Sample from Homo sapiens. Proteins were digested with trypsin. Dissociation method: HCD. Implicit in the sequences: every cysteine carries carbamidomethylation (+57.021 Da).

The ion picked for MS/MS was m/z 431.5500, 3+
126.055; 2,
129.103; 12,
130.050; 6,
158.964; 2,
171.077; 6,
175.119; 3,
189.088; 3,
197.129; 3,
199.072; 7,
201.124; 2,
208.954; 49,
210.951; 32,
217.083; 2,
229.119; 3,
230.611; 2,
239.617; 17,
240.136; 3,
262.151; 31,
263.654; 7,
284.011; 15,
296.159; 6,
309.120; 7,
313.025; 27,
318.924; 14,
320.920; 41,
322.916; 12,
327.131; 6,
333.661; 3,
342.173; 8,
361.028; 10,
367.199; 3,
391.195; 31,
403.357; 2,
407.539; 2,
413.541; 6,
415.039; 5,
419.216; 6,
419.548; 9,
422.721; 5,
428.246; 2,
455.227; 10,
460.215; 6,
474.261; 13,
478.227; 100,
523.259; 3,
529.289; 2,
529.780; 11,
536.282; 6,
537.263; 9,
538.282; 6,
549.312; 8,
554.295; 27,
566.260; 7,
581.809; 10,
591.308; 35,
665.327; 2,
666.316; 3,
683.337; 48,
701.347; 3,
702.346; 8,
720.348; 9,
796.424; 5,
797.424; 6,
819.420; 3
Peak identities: [(175.119, "y(1)"), (262.151, "y(2)"), (391.195, "y(3)"), (478.227, "y(4)"), (239.617, "y(4)++"), (591.308, "y(5)"), (296.159, "y(5)++"), (720.348, "y(6)"), (819.420, "y(7)"), (474.261, "y(8)++"), (581.809, "y(10)++"), (217.083, "b(2)"), (701.347, "b(6)"), (460.215, "y(4)-H2O"), (230.611, "y(4)-H2O++"), (702.346, "y(6)-H2O"), (529.289, "y(9)-H2O++"), (529.780, "y(9)-NH3++"), (199.072, "b(2)-H2O"), (327.131, "b(3)-H2O"), (455.227, "b(4)-H2O"), (554.295, "b(5)-H2O"), (683.337, "b(6)-H2O"), (342.173, "b(6)-H2O++"), (796.424, "b(7)-H2O"), (189.088, "a(2)"), (201.124, "LS internal"), (229.119, "VE internal"), (797.424, "b(7)-H2O isotope")]
Putative peptide: ESQKVELSESR via the M+1 peak
ID confidence: 0.90
Modifications: none
Monoisotopic mass: 1290.6416 Da
Intensity explained: 55%
Bond coverage: 10 of 10
Organism: Homo sapiens
Residues the ladder does not order: none